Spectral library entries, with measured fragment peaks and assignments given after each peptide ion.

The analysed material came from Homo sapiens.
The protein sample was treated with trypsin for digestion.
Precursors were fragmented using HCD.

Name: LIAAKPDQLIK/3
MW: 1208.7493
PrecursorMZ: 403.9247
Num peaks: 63
110.072 19
115.087 5 int. AA-CO
120.081 1
129.103 100 y1-H2O
130.087 8 y1-NH3
143.082 3 int. AA
147.113 17 y1
157.134 4 int. IA-CO
172.133 1
175.119 2
179.155 1
180.889 1
185.129 4 int. IA
199.181 74 a2
200.140 13 int. AK
203.905 6
204.169 2
204.174 19
204.183 1
206.166 5
210.026 6
217.134 2
223.063 3
227.176 8 b2
235.119 1
260.197 4 y2
299.062 2
335.209 1
341.146 6 int. PDQ
352.798 1
357.213 2 y6^2
372.685 2
380.794 3
385.675 11
386.048 3
389.138 1
394.681 1
394.743 6
412.748 2 y7-NH3^2
421.261 17 y7^2
426.235 1
454.230 12 int. PDQL
456.779 5 y8^2
472.289 9
484.289 1
484.313 1 y4-NH3
492.298 50 y9^2
501.341 4 y4
539.319 2
548.841 18 y10^2
567.314 7 int. PDQLI
573.336 4
582.325 1
611.315 2
616.368 1 y5
695.409 5 y6-H2O
713.421 88 y6
724.400 10
837.486 9 b8
841.515 7 y7
912.552 5 y8
950.567 2 b9
983.591 1 y9
Assignment confidence: 0.99

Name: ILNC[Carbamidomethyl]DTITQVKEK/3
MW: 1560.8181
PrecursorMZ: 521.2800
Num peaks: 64
110.071 11
112.076 8
120.081 26
129.102 100 y1-H2O
130.086 24 y1-NH3
132.077 39
133.043 11 immonium C(cam)
136.076 46
147.113 31 y1
158.092 9
159.092 27
175.108 16
175.119 28
180.102 8
187.144 11
199.180 90 a2
200.140 16
207.113 9
211.108 9
218.150 9
227.175 25 b2
228.134 23
228.172 11
230.113 29
235.109 8
240.135 15
244.165 21
246.146 8
249.161 9
258.145 27 y2-H2O
275.081 30
276.066 10
276.155 31 y2
329.184 17 int. TQV
366.719 13 y6^2
377.115 16 int. C[Carbamidomethyl]DT
390.113 13
404.255 36 y3
416.264 8
459.298 8
473.149 9
485.279 51
491.162 13
503.290 37
503.326 28 y4
513.323 12
586.241 9
586.332 12
611.324 15
614.364 8
618.315 15
631.393 13
668.349 16
682.324 12
732.380 19
732.447 63
766.361 10
805.407 10
845.458 8
845.540 12
946.499 8
946.598 17
1061.519 15
1061.633 21
Assignment confidence: 0.99

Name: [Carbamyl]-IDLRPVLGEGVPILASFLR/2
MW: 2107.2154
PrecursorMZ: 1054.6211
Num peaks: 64
101.072 2
102.056 1 immonium E
120.081 7 immonium F
126.055 2
129.102 4 a1
136.076 3
138.055 2
147.113 3
157.097 1 b1
158.093 2 y1-NH3
159.092 2
169.133 2 int. PV-CO
175.119 10 y1
183.149 3 int. PI-CO
197.129 3 int. PV
201.087 1
201.123 2 int. DL-CO
204.087 1
211.144 3 int. PI
229.119 2 int. DL
240.134 1
243.134 2
253.165 3
270.193 2 y2-H2O
271.178 2 y2-NH3
272.125 2 b2
279.098 2
313.188 1
324.230 2 int. PIL
354.169 2
368.193 2
378.168 2
401.216 2
425.202 3
498.306 1
538.290 2 b10-H2O^2
541.311 9 b4
668.898 1
685.400 2
742.384 7
772.426 1
780.464 2
784.461 2 y15^2
862.512 2 y16^2
863.012 2 y16^2 isotope
873.428 1
899.523 2 y8-NH3
910.048 2 y17-H2O^2
916.570 5 y8
919.057 100 y17^2
976.564 2 y18^2
1026.583 2
1033.115 27
1036.583 4 b9
1045.631 3
1046.103 25 precursor-NH3^2
1072.651 5 y10
1093.580 1
1192.668 5 b11
1258.730 3 y12
1259.702 2
1371.792 2 y13
1372.777 2
1567.925 8 y15
Assignment confidence: 0.99